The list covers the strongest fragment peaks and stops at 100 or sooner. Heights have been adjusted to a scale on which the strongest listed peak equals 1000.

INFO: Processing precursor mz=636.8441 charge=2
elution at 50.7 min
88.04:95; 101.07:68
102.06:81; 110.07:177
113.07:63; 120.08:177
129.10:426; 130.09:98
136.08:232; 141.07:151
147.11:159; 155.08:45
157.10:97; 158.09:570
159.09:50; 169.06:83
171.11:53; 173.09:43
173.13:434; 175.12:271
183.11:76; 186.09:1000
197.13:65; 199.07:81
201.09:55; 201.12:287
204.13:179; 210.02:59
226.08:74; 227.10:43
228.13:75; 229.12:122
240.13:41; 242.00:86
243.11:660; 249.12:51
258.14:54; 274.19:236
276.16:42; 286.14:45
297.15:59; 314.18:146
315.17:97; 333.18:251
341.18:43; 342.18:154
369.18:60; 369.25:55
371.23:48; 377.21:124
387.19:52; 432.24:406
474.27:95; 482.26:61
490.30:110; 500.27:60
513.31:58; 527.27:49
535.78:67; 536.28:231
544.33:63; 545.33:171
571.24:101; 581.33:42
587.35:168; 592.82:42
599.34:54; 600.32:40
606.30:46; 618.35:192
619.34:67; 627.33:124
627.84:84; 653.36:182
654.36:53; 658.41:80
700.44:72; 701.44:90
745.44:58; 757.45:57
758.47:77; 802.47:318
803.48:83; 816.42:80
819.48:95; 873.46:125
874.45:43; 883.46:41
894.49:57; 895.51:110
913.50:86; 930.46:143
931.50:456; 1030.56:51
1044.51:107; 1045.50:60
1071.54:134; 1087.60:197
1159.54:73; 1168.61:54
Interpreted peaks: 186.09 b2, 243.11 b3, 158.09 a2, 931.50 y8, 129.10 y1-18, 432.24 y3, 802.47 y7, 333.18 y2, 1087.60 y10, 545.33 y4, 147.11 y1, 342.18 b4, 314.18 a4, 130.09 y1-17, 315.17 y2-18, 913.50 y8-18, 627.84 parent-18^2+, 169.06 b2-17, 102.06 imm(E), 658.41 y5, 228.13 AGV internal, 226.08 b3-17, 745.44 y6, 258.14 GSL internal, 387.19 EGSL internal, 371.23 GSLI internal, 286.14 GVE internal, 240.13 GSL-18 internal
Match: NAGVEGSLIVE(cam)K
Estimated probability: 75%

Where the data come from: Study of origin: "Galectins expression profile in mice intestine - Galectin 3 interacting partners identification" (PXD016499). organism=Mus musculus. Sample conditions: strain: C57BL/6; material: jejunum enterocytes. The proteins were cleaved with trypsin. Fragmentation was carried out by HCD.